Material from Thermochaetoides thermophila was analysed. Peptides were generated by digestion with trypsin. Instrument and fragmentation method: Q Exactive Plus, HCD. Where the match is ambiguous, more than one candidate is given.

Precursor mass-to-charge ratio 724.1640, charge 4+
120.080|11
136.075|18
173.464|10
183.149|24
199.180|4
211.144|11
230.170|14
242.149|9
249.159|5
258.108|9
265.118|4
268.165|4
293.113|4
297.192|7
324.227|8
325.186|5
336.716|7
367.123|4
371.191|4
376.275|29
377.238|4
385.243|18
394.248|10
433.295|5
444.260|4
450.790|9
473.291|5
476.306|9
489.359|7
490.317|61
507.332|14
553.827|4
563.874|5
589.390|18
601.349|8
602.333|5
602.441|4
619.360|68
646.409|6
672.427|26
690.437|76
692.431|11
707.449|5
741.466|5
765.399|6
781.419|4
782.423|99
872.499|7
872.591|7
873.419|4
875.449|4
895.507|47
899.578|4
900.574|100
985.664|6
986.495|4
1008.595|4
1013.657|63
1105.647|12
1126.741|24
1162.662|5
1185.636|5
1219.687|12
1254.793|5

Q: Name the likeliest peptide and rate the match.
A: (tmt)-FVLTPIIIQEGSFGGPILYENK(tmt)
Probability: 0.99
Alternatives: n/a

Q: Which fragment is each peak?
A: 900.574 is b6; 782.423 is y4; 690.437 is b4; 619.360 is y3; 1013.657 is b7; 490.317 is y2; 895.507 is y5; 376.275 is y1; 672.427 is b4-H2O; 1126.741 is b8; 183.149 is int(PI-CO); 136.075 is imm Y; 589.390 is b3; 230.170 is cleaved tag; 1105.647 is y7; 1219.687 is y9; 211.144 is int(PI); 120.080 is imm F; 476.306 is b2; 242.149 is int(IQ); 258.108 is int(QE); 324.227 is int(PII); 601.349 is y3-H2O; 765.399 is y4-NH3; 985.664 is a7; 1162.662 is y8; 602.333 is y3-NH3; 473.291 is y2-NH3; 1254.793 is b9; 325.186 is int(GGPI); 265.118 is int(YE-CO); 875.449 is y14-H2O++; 293.113 is int(YE); 268.165 is int(GPI); 371.191 is int(IQE); 1008.595 is y6; 377.238 is b1

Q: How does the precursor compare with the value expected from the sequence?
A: Since the calculated m/z is 724.1674, the error works out to -4.8 ppm.

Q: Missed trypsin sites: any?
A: Missed sites: 0.